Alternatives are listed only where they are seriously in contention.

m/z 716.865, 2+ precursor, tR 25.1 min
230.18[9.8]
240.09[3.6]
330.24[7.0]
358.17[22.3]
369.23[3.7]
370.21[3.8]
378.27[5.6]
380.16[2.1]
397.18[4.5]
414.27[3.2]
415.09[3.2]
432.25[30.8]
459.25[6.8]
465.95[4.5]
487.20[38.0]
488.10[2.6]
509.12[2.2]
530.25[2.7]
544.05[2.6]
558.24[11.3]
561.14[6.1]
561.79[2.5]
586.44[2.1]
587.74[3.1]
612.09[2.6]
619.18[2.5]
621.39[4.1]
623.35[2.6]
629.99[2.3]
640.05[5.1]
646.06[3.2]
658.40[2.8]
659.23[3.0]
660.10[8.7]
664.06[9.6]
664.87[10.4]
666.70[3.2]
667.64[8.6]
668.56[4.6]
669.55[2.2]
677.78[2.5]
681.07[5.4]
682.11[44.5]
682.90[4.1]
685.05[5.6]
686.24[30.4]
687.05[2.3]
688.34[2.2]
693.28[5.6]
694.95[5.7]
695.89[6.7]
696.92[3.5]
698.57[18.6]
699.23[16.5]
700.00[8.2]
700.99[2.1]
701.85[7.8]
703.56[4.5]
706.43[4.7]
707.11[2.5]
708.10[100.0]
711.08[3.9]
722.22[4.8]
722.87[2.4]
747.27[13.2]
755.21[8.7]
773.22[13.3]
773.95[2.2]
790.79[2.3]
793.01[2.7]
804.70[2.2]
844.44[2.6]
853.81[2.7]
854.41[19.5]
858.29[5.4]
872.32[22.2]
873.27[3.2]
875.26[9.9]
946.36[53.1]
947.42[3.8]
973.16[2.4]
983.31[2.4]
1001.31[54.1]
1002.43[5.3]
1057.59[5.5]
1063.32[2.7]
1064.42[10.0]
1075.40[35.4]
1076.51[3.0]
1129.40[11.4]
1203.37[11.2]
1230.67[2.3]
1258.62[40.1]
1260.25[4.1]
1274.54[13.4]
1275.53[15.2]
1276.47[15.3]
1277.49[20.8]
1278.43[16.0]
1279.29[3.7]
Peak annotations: y3 +QER = 432.25, y4 +E = 561.14, y5 +V = 660.10, y6 +S = 747.27, y7 +Q = 875.26, y8 +A = 946.36, y9 +E = 1075.40, b1 +(tmt)-Q = 358.17, b2 +E = 487.20, b3 +A = 558.24, b4 +Q = 686.24, b5 +S = 773.22, b6 +V = 872.32, b7 +E = 1001.31, b8 +Q = 1129.40, b9 +E = 1258.62, y7-17 = 858.29, b5-18 = 755.21, b6-18 = 854.41, a1 = 330.24, a2 = 459.25, a3 = 530.25, parent-18^2+ = 708.10, b2 M+1 = 488.10, b4 M+1 = 687.05, b6 M+1 = 873.27, y8 M+1 = 947.42, b7 M+1 = 1002.43, y9 M+1 = 1076.51
Best candidate: (tmt)-QEAQSVEQER
P(correct): 0.99
Other candidates: none found
Modified residues: a TMT 6/10/11-plex tag on the N-terminus; Formula: C55[13C]4H98N17[15N]O23; Calculated monoisotopic mass: 1431.7157 Da; Bond coverage: 9 of 9; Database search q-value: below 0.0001; Taxon: Mus musculus; Observed mass: 1431.715 Da; Order not fixed by the main ion series: none

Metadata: Sample: Mus musculus. Protein cleavage by trypsin. Peptide fragmentation: CID. Fragment masses are of low resolution, good to about 0.5 m/z.